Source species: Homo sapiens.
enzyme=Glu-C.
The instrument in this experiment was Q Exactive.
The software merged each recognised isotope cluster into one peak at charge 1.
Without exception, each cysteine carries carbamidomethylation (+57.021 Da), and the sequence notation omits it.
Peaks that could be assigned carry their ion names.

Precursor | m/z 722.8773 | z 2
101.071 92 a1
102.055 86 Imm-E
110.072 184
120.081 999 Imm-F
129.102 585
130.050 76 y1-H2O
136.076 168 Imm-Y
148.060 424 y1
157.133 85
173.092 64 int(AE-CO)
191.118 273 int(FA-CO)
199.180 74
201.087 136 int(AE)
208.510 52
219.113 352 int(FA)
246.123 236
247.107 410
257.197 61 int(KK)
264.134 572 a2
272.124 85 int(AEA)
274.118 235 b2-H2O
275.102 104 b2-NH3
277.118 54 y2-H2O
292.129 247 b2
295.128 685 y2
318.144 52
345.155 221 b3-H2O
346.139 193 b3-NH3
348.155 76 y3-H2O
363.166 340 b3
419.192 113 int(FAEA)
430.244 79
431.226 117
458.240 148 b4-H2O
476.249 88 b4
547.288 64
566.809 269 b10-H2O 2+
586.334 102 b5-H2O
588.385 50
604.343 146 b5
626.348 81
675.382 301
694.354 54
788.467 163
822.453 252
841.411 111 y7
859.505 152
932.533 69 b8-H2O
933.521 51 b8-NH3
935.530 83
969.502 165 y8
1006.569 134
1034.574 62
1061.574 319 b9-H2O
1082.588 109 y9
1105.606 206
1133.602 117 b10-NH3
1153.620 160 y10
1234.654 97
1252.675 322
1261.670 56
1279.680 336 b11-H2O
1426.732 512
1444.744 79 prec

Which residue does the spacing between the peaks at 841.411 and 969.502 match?
A gap of 128.091 fits lysine (K), residue mass 128.095.

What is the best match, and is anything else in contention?
QYAIKKFAEAFE
Confidence in the match: secure

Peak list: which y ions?
y1, y2, y7, y8, y9 and y10.

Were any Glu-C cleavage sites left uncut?
It contains 1, located after E9.